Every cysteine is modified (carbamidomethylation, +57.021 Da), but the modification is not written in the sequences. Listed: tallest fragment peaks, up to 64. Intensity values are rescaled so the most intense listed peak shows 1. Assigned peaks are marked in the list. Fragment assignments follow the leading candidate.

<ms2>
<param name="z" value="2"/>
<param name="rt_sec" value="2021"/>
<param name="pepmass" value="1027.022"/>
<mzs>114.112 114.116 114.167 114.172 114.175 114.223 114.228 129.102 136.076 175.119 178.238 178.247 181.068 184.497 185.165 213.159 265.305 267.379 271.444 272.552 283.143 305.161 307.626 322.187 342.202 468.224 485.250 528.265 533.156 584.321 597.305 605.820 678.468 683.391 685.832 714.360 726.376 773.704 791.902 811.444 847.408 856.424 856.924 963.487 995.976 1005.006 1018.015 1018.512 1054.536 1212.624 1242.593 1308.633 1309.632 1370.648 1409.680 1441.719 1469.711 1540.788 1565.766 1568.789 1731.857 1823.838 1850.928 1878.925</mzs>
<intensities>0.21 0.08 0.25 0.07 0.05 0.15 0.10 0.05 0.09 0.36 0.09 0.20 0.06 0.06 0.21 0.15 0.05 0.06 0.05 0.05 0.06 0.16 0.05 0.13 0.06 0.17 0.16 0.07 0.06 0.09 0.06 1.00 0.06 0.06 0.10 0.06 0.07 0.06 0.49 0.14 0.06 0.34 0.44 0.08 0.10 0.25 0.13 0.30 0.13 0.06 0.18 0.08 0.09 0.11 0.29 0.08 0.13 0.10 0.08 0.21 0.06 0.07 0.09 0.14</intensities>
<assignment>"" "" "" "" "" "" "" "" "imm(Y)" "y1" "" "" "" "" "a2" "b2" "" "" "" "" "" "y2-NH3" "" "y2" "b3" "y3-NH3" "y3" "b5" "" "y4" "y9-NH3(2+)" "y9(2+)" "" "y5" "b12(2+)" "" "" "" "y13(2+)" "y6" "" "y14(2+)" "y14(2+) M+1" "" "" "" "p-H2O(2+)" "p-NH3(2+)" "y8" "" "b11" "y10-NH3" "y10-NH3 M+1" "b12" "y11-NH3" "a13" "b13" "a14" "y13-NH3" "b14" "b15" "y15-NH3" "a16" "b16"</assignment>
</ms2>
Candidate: IVEEGVTDRNEQVVYFR (confidence 99%)
Modified residues: none | Matched intensity: 72% | Bond coverage: 12 of 16 | Order not fixed by the main ion series: I1-V2, V6-D8, N10-E11

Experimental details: The sample derives from Prevotella intermedia ATCC 25611 = DSM 20706. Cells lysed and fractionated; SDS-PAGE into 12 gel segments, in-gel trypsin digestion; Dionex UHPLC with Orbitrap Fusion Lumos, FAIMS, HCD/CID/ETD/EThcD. Experimental condition: strain: ATCC 25611. The peptides come from proteins digested with trypsin. MS/MS on Orbitrap Fusion Lumos, fragmentation by HCD.